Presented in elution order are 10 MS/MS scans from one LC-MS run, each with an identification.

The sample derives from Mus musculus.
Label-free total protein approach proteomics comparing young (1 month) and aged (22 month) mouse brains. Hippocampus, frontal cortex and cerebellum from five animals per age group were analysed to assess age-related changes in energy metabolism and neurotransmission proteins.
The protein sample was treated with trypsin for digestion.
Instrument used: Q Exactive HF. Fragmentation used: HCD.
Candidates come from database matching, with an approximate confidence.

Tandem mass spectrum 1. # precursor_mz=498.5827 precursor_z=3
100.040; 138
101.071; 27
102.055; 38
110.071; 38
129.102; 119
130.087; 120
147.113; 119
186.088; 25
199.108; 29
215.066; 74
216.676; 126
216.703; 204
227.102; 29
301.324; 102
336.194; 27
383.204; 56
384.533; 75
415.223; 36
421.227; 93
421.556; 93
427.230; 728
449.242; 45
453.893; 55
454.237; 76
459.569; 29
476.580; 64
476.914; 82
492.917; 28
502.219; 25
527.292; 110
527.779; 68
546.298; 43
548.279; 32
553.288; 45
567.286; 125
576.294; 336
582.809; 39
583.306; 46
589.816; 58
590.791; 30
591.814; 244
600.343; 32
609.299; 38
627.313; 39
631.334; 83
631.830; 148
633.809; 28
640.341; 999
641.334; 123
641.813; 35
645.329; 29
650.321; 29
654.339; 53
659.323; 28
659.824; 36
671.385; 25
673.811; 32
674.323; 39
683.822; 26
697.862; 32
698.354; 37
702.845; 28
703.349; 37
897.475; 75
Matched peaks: y(1) (147.113), y(5) (600.343), y(6) (671.385), y(6)++ (336.194), y(8) (897.475), y(8)++ (449.242), y(9)++ (527.292), y(10)++ (591.814), y(11)++ (640.341), y(11)+++ (427.230), y(12)++ (697.862), b(1) (100.040), b(2) (215.066), b(12)++ (674.323), y(1)-H2O (129.102), y(1)-NH3 (130.087), y(10)-H2O++ (582.809), y(10)-NH3++ (583.306), y(11)-H2O++ (631.334), y(11)-NH3++ (631.830), internal PE-CO (199.108), internal PE (227.102), internal PER (383.204), internal RPEA (454.237), internal PERPE (609.299), immonium E (102.055)
Peptide: [Acetyl]-GDPERPEAARPEK (prob. 99%)
Modifications: acetylation on the N-terminus | Elemental formula: C62H100N20O23 | Theoretical neutral mass: 1492.7270 Da | Intensity explained: 59% | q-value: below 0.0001 | Species: Mus musculus | Precursor neutral mass: 1492.726 Da

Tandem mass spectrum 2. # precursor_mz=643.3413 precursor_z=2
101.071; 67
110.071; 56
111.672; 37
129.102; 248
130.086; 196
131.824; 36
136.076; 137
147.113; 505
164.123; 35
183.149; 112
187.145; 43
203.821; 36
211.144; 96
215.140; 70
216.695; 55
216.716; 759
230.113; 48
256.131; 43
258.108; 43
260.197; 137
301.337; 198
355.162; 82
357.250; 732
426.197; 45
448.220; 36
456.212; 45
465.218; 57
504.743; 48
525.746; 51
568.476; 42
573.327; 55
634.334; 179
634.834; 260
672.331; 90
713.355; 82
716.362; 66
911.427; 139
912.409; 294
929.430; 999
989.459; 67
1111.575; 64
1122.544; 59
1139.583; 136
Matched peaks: y(1) (147.113), y(2) (260.197), y(3) (357.250), y(5) (573.327), b(2) (258.108), b(6) (713.355), b(8) (929.430), b(8)++ (465.218), b(10) (1139.583), y(1)-H2O (129.102), y(1)-NH3 (130.086), b(8)-H2O (911.427), b(8)-NH3 (912.409), b(8)-H2O++ (456.212), b(9)-H2O++ (504.743), b(10)-NH3 (1122.544), a(1) (101.071), a(2) (230.113), a(10) (1111.575), parent-H2O++ (634.334), parent-NH3++ (634.834), internal PL-CO (183.149), internal PL (211.144)
Peptide: QELARDTDPLK (prob. 98%)
Modifications: none | Elemental formula: C54H92N16O20 | Theoretical neutral mass: 1284.6674 Da | Intensity explained: 70% | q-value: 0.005 | Species: Mus musculus | Precursor neutral mass: 1284.668 Da

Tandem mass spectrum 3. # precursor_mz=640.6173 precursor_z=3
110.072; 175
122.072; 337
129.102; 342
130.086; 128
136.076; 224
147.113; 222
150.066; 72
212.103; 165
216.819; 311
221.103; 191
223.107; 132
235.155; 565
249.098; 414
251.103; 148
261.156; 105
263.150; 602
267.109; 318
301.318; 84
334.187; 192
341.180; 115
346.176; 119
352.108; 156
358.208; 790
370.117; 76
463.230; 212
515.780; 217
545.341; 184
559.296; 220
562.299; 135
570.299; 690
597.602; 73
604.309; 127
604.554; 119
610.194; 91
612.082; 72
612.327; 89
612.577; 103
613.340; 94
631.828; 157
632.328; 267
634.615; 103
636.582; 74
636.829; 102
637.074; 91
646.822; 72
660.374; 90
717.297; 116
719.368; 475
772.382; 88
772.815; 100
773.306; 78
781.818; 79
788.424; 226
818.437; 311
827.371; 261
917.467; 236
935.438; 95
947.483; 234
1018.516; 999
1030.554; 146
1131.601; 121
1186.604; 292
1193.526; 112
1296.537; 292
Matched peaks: y(1) (147.113), y(2) (261.156), y(3) (358.208), y(11)++ (646.822), y(14)++ (827.371), y(15)+++ (597.602), b(2) (267.109), b(3) (370.117), b(13)++ (781.818), y(1)-H2O (129.102), y(1)-NH3 (130.086), y(3)-NH3 (341.180), b(2)-H2O (249.098), b(3)-H2O (352.108), b(5)-H2O (610.194), b(13)-H2O++ (772.815), b(13)-NH3++ (773.306), parent-H2O+++ (634.615), immonium H (110.072), immonium Y (136.076)
Peptide: EHCEEYGRMLQADPNK (prob. 90%)
Modifications: none | Elemental formula: C79H122N24O28S2 | Theoretical neutral mass: 1918.8302 Da | Intensity explained: 29% | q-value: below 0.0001 | Species: Mus musculus | Precursor neutral mass: 1918.830 Da

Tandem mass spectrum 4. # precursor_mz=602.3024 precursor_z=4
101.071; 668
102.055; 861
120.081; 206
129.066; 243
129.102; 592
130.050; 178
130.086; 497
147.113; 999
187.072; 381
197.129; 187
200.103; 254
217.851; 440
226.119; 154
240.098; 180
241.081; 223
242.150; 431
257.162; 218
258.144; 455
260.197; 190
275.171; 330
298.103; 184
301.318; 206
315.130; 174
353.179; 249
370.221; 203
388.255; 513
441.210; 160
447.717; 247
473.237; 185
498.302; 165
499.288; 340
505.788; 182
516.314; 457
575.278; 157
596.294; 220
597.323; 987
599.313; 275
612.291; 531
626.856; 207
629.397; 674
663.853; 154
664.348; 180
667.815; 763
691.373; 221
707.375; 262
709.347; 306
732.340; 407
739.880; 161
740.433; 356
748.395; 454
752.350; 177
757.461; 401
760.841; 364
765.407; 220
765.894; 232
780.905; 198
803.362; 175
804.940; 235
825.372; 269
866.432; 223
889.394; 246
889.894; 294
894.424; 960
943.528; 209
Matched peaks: y(1) (147.113), y(2) (275.171), y(3) (388.255), y(4) (516.314), y(5) (629.397), y(6) (757.461), y(8) (943.528), b(8) (894.424), b(8)++ (447.717), b(11)++ (575.278), b(13)++ (667.815), b(14)++ (732.340), b(15)++ (760.841), b(16)++ (825.372), b(17)++ (889.394), y(1)-H2O (129.102), y(1)-NH3 (130.086), y(2)-H2O (257.162), y(2)-NH3 (258.144), y(4)-H2O (498.302), y(4)-NH3 (499.288), y(6)-NH3 (740.433), a(8) (866.432), internal EG (187.072), internal QL (242.150), internal GQE (315.130), internal PTGGQ (441.210), immonium Q (101.071), immonium E (102.055), b(17)++ 13C (889.894)
Peptide: GCTPHRELPTGGQEGEQLQLQK (prob. 99%)
Modifications: none | Elemental formula: C100H164N32O35S | Theoretical neutral mass: 2405.1758 Da | Intensity explained: 60% | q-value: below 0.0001 | Species: Mus musculus | Precursor neutral mass: 2405.180 Da

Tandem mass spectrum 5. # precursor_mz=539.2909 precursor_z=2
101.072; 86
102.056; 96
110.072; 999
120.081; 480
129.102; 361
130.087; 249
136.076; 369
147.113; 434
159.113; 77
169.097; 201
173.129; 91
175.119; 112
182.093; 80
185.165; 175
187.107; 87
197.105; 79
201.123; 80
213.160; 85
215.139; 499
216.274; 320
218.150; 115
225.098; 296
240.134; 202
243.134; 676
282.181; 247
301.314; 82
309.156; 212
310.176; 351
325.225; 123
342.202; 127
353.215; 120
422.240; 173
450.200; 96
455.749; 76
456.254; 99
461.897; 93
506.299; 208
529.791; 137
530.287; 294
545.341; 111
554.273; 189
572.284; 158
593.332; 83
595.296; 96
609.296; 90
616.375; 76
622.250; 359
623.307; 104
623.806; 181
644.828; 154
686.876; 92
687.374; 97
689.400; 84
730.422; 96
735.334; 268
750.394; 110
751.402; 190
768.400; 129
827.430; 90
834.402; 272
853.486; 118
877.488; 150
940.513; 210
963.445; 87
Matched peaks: y(1) (147.113), y(2) (310.176), y(4) (506.299), y(5) (593.332), y(7) (853.486), y(8) (940.513), b(2) (225.098), b(5) (572.284), b(7) (768.400), y(1)-H2O (129.102), y(1)-NH3 (130.087), b(5)-H2O (554.273), b(7)-H2O (750.394), a(2) (197.105), parent-H2O++ (530.287), immonium H (110.072), immonium F (120.081), immonium Y (136.076)
Peptide: HSFLSPVYK (prob. 99%)
Modifications: none | Elemental formula: C52H76N12O13 | Theoretical neutral mass: 1076.5655 Da | Intensity explained: 42% | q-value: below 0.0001 | Species: Mus musculus | Precursor neutral mass: 1076.567 Da

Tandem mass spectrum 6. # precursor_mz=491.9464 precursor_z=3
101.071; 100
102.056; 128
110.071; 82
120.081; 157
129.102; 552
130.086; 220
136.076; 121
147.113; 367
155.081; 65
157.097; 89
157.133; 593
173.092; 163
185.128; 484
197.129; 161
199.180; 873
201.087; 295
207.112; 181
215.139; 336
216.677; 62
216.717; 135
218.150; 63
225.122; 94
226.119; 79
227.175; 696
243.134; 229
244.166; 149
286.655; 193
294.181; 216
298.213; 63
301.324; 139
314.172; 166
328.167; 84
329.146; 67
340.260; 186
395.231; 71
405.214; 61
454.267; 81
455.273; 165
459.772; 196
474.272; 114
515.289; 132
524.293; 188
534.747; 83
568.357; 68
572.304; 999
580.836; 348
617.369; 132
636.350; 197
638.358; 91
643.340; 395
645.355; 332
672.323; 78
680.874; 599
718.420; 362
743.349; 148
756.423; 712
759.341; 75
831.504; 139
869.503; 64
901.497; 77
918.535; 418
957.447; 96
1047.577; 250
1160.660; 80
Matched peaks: y(1) (147.113), y(5) (617.369), y(6) (718.420), y(7) (831.504), y(8) (918.535), y(8)++ (459.772), y(9) (1047.577), y(9)++ (524.293), y(10) (1160.660), y(10)++ (580.836), y(11)++ (645.355), y(12)++ (680.874), b(2) (185.128), b(3) (314.172), y(1)-H2O (129.102), y(1)-NH3 (130.086), y(9)-H2O++ (515.289), y(11)-H2O++ (636.350), a(2) (157.133), internal AE-CO (173.092), internal LT-H2O (197.129), internal AE (201.087), internal LT (215.139), internal EL-H2O (225.122), internal EL (243.134), immonium Q (101.071), immonium E (102.056)
Peptide: IAELESLTSRQVK (prob. 99%)
Modifications: none | Elemental formula: C63H112N18O22 | Theoretical neutral mass: 1472.8199 Da | Intensity explained: 51% | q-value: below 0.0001 | Species: Mus musculus | Precursor neutral mass: 1472.817 Da
Another precursor seems to contribute: LLLAPGSSPK [z=2] - b(2) (227.175), y(2) (244.166), b(3) (340.260), y(6) (572.304), y(7) (643.340), y(8) (756.423), y(9) (869.503)

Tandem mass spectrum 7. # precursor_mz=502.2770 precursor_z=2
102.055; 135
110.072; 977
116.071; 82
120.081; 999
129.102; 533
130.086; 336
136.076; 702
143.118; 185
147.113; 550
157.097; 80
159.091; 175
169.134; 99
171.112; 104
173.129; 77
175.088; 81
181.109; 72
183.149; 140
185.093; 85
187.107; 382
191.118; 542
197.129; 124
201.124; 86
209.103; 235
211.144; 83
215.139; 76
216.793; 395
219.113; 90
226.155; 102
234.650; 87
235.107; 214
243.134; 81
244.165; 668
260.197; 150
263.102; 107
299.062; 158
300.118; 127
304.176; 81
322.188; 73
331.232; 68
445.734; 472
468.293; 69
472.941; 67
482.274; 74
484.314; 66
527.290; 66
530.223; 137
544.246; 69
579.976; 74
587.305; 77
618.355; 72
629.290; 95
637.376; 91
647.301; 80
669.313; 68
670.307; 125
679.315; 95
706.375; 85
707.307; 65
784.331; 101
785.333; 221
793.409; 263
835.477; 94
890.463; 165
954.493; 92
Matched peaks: y(1) (147.113), y(2) (244.165), y(6) (706.375), y(7) (793.409), y(8) (890.463), y(8)++ (445.734), b(2) (211.144), y(1)-H2O (129.102), y(1)-NH3 (130.086), y(2)-H2O (226.155), a(2) (183.149), internal PSD (300.118), internal PSDFTV (647.301), immonium F (120.081)
Peptide: LPSDFTVPK (prob. 99%)
Modifications: none | Elemental formula: C47H74N10O14 | Theoretical neutral mass: 1002.5386 Da | Intensity explained: 38% | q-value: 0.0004 | Species: Mus musculus | Precursor neutral mass: 1002.539 Da

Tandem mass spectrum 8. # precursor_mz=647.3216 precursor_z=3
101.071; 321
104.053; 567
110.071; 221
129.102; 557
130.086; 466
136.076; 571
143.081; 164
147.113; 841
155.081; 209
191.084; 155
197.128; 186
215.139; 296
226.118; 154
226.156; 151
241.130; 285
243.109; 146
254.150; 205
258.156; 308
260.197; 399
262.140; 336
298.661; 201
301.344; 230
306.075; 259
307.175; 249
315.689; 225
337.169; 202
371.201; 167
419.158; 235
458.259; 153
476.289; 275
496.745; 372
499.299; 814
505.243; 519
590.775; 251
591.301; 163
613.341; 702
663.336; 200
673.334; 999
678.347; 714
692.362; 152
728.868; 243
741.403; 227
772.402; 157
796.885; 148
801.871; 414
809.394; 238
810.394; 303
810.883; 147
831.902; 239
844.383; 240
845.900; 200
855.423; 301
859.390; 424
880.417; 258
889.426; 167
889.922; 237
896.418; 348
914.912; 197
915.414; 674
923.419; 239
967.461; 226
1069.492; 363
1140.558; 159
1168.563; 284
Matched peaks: y(1) (147.113), y(5) (505.243), y(7) (673.334), y(7)++ (337.169), y(8) (772.402), b(8) (844.383), b(9) (915.414), b(11) (1069.492), b(12) (1168.563), y(1)-H2O (129.102), y(1)-NH3 (130.086), b(17)-H2O++ (809.394), a(12) (1140.558), internal APG (226.118), internal PGV (254.150)
Peptide: [Acetyl]-SGDSERAVAPGVVPAPCASK (prob. 90%)
Modifications: acetylation on the N-terminus | Elemental formula: C81H134N24O29S | Theoretical neutral mass: 1938.9469 Da | Intensity explained: 30% | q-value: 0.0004 | Species: Mus musculus | Precursor neutral mass: 1938.943 Da

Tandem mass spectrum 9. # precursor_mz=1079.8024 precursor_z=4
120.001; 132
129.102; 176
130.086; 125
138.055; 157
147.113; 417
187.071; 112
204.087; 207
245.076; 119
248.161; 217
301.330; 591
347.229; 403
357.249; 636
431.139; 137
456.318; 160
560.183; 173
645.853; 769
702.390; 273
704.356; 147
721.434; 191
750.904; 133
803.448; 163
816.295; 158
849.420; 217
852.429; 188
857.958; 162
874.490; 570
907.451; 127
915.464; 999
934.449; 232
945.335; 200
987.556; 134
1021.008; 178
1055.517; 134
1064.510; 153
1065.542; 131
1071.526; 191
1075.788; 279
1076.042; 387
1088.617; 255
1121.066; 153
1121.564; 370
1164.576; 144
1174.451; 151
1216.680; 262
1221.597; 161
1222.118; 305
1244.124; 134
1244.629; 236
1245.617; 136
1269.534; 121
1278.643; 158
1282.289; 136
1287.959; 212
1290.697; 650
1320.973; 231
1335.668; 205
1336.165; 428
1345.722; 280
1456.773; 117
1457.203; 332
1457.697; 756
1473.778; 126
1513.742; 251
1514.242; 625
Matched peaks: y(1) (147.113), y(3) (357.249), y(4) (456.318), y(6) (721.434), y(11) (1290.697), y(11)++ (645.853), y(12)++ (702.390), y(22)++ (1244.124), b(16)++ (857.958), b(17)++ (915.464), b(19)++ (1021.008), b(20)++ (1064.510), b(21)++ (1121.066), b(22)++ (1164.576), b(23)++ (1221.597), b(24)+++ (852.429), b(25)++ (1335.668), b(27)++ (1457.203), b(28)++ (1513.742), y(1)-H2O (129.102), y(1)-NH3 (130.086), y(13)-H2O++ (750.904), b(20)-H2O++ (1055.517), b(21)++ 13C (1121.564), y(22)++ 13C (1244.629), b(25)++ 13C (1336.165), b(27)++ 13C (1457.697), b(28)++ 13C (1514.242)
Peptide: IAAGDRLRGQYQGLSQDPNSLSNLDQDLPNNMIHQVPIK (prob. 90%)
Modifications: none | Elemental formula: C184H299N57O61S | Theoretical neutral mass: 4315.1768 Da | Intensity explained: 54% | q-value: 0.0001 | Species: Mus musculus | Precursor neutral mass: 4315.180 Da

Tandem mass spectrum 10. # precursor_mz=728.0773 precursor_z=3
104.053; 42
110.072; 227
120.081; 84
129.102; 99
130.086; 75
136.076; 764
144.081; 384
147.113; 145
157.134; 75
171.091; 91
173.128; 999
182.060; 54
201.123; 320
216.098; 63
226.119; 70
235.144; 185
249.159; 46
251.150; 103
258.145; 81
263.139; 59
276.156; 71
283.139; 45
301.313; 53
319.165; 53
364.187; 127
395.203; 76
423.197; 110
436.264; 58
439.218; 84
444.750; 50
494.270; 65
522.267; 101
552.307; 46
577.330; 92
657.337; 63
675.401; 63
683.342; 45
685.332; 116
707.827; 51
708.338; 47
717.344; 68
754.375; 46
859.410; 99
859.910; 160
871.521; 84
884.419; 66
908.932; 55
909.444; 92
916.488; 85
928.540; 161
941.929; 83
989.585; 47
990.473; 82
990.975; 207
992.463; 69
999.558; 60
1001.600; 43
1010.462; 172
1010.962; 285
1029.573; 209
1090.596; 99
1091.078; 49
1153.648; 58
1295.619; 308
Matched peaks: y(1) (147.113), y(6) (675.401), y(8) (871.521), y(8)++ (436.264), y(9) (928.540), y(11) (1153.648), y(11)++ (577.330), y(18)++ (999.558), b(8) (916.488), b(9) (1029.573), y(1)-H2O (129.102), y(1)-NH3 (130.086), y(2)-NH3 (201.123), a(2) (157.134), immonium M (104.053), immonium F (120.081)
Peptide: ALDLAREFLPQGPVAMRVAK (prob. 90%)
Modifications: none | Elemental formula: C98H164N28O26S | Theoretical neutral mass: 2181.2092 Da | Intensity explained: 21% | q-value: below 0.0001 | Species: Mus musculus | Precursor neutral mass: 2181.210 Da